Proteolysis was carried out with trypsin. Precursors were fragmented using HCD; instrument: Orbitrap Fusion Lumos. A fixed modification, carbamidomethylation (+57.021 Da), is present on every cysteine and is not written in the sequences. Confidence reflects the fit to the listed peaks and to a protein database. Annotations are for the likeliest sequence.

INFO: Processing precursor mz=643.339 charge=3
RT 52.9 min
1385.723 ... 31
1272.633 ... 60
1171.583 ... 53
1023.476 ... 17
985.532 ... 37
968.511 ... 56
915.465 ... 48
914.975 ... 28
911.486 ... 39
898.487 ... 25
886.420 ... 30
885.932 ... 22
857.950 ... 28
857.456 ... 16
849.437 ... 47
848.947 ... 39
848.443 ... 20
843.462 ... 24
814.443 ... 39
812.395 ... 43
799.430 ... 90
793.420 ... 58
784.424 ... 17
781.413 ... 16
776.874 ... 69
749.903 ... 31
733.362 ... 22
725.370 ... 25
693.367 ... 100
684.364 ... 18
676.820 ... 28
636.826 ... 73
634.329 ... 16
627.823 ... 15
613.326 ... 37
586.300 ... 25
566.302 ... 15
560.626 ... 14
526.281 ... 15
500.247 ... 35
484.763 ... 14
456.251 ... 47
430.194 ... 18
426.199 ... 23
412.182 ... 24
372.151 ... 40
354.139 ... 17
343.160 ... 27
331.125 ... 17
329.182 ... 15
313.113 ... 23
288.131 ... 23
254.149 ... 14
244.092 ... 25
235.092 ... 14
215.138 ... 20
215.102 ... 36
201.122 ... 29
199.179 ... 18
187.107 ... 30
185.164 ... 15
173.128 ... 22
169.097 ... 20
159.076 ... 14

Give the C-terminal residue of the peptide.
Aspartate, symbol D.

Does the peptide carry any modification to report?
No, there is none to report.

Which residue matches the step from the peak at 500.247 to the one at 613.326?
Taking the difference yields 113.079, in agreement with leucine or isoleucine (L/I), residue mass 113.084.

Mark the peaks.
235.092  y2 +TD
372.151  y3 +H
500.247  y4 +K
613.326  y5 +I
799.430  y7 +SV
898.487  y8 +V
985.532  y9 +S
1171.583  y11 +GE
586.300  y11++
1272.633  y12 +T
636.826  y12++
1385.723  y13 +L
693.367  y13++
749.903  y14++ +I
793.420  y15++ +S
857.456  y16++ +Q
914.975  y17++ +D
215.102  b2 +VD
343.160  b3 +Q
430.194  b4 +S
354.139  y3-H2O
781.413  y7-H2O
968.511  y9-NH3
484.763  y9-NH3++
627.823  y12-H2O++
684.364  y13-H2O++
784.424  y15-H2O++
848.443  y16-H2O++
848.947  y16-NH3++
412.182  b4-H2O
187.107  a2
159.076  internal TG
173.128  internal SI-CO
201.122  internal SI
215.138  internal LT
244.092  internal DQ
313.113  internal DQS-H2O
329.182  internal QSI
331.125  internal DQS
857.950  y16++ 13C

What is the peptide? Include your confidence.
VDQSILTGESVSVIKHTD
Probability correct: 99%
Also possible: none close

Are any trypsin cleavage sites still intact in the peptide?
1 missed: after K15.

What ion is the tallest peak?
The m/z 693.367 peak is y13++, meaning the last 13 residues (LTGESVSVIKHTD), charge 2+.

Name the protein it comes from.
Sarcoplasmic/endoplasmic reticulum calcium ATPase 1 (Atp2a1, Q8R429), residues 175 to 192; the same sequence is also encoded elsewhere (other genes: 1).